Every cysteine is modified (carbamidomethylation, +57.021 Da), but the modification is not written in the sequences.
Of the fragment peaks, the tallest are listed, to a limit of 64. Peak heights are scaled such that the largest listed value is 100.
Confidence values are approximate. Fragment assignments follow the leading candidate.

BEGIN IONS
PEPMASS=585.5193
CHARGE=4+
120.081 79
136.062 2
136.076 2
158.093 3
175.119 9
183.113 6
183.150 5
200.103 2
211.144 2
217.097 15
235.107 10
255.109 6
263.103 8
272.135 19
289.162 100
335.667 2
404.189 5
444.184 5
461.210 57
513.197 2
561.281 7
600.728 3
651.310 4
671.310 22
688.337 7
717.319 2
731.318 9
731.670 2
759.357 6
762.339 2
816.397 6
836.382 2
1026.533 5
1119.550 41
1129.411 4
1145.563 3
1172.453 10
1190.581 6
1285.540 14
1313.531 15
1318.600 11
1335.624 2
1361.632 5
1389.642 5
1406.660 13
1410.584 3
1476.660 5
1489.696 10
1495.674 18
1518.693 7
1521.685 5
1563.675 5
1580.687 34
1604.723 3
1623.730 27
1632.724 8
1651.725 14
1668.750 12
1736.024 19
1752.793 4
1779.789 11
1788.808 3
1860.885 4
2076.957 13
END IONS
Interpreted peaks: {"175.119": "y(1)", "289.162": "y(2)", "404.189": "y(3)", "461.210": "y(4)", "688.337": "y(6)", "816.397": "y(8)", "1026.533": "y(10)", "1860.885": "y(17)", "2076.957": "y(19)", "263.103": "b(2)", "1129.411": "b(9)", "1313.531": "b(11)", "1410.584": "b(12)", "1580.687": "b(14)", "1651.725": "b(15)", "1779.789": "b(16)", "158.093": "y(1)-NH3", "272.135": "y(2)-NH3", "444.184": "y(4)-NH3", "671.310": "y(6)-NH3", "335.667": "y(6)-H2O++", "1563.675": "b(14)-NH3", "235.107": "a(2)", "1285.540": "a(11)", "1623.730": "a(15)", "183.150": "int(LP-CO)", "200.103": "int(QA)", "211.144": "int(LP)", "120.081": "Imm-F"}
Candidate sequences:
* FDTDNQEIQALPLGAQVGDNR, carrying a calcium ion in place of two protons (+37.947 Da) at an undetermined site (prob. 0.90)
Species: Exaiptasia diaphana
Measured neutral mass: 2338.048 Da

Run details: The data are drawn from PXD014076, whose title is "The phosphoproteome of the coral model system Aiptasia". Sample source (organism): Exaiptasia diaphana. Conditions of this sample: material: whole anemones; extract: TiO2 phosphopeptide enrichment after high pH fractionation. Peptides were produced with trypsin as the protease. Note that fragments of known charge are reported as if singly charged.